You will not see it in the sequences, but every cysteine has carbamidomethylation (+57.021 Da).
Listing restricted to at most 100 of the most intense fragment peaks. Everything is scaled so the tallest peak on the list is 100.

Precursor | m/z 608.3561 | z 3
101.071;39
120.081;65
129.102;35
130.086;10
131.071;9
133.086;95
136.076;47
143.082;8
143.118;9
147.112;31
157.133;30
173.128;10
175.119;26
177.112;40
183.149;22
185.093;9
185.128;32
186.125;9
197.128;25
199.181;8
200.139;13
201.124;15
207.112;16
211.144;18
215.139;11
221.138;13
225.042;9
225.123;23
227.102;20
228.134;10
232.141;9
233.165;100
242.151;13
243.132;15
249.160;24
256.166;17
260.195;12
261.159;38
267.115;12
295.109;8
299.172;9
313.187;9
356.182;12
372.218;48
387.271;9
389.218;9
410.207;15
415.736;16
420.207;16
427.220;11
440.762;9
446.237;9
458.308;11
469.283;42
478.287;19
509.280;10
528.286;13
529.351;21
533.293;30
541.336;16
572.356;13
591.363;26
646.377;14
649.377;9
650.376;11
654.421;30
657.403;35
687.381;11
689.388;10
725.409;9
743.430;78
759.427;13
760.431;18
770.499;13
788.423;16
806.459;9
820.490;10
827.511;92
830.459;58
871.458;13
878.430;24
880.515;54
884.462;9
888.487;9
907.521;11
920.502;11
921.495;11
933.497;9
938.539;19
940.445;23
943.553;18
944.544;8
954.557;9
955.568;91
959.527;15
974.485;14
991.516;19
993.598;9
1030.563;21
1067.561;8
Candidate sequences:
#1 IGKIELPEISPILGSEK | very strong
PTMs: none
Error: +0.7 ppm
Explained intensity: 23%
Cleavages seen: 9 of 16
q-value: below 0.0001
Measured neutral mass: 1822.046 Da
Order taken from the database: I1-E5, P7-E8, G14-E16
Fragment ions:
| m/z | ion |
|---|---|
| 129.10 | y1-H2O+ |
| 130.09 | y1-NH3+ |
| 143.12 | a2+ |
| 147.11 | y1+ |
| 372.22 | y7++ |
| 415.74 | y8++ |
| 420.21 | y4+ |
| 427.22 | internal-PEIS |
| 440.76 | b8++ |
| 528.29 | y10-NH3++ |
| 533.29 | y5+ |
| 541.34 | b5+ |
| 646.38 | y6+ |
| 654.42 | b6+ |
| 743.43 | y7+ |
| 830.46 | y8+ |
| 880.52 | b8+ |
| 943.55 | y9+ |
| 993.60 | b9+ |
Another precursor seems to contribute: FIQGLQAALVR/2 at m/z 608.36, with y1+ 175.12, b2+ 261.16, y3+ 387.27, b3+ 389.22, b4+ 446.24, y4+ 458.31, y6+ 657.40, b6+ 687.38, y8+ 827.51, y9+ 955.57

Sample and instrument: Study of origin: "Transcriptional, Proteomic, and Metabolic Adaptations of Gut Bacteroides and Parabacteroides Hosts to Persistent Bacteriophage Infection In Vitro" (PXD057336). Protein cleavage by trypsin. Run on Orbitrap Exploris 480, fragmented with HCD.